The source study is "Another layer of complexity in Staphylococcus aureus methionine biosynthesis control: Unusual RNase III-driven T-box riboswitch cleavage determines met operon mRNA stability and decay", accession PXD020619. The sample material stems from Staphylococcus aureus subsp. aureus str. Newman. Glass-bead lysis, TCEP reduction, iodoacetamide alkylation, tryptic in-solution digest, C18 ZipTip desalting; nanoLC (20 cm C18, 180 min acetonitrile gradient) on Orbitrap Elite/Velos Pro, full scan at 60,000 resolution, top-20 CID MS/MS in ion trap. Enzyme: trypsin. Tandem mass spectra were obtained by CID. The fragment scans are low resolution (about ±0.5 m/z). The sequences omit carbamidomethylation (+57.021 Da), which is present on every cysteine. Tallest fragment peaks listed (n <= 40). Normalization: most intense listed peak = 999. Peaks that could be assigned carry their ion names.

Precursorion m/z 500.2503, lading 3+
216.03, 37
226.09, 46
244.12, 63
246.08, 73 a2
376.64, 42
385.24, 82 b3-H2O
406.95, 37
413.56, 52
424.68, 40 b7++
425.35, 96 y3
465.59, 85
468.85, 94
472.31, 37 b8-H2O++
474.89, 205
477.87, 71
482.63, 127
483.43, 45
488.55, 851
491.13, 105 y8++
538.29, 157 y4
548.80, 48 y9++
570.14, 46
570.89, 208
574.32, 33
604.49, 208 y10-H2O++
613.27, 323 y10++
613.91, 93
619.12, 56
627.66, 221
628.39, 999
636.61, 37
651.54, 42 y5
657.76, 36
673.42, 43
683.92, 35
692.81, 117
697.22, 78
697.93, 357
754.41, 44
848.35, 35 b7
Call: CIEDNDTIIIHR
How sure: 99%
Monoisotopic mass: 1497.7246 Da
Mass error: +3.0 ppm
Backbone bonds with an ion: 6 of 11
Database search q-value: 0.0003
Protein match: RecJ-like phosphoesterase (NWMN_1598, A0A0H3K906)
Position in protein: 11-22
Measured neutral mass: 1497.729 Da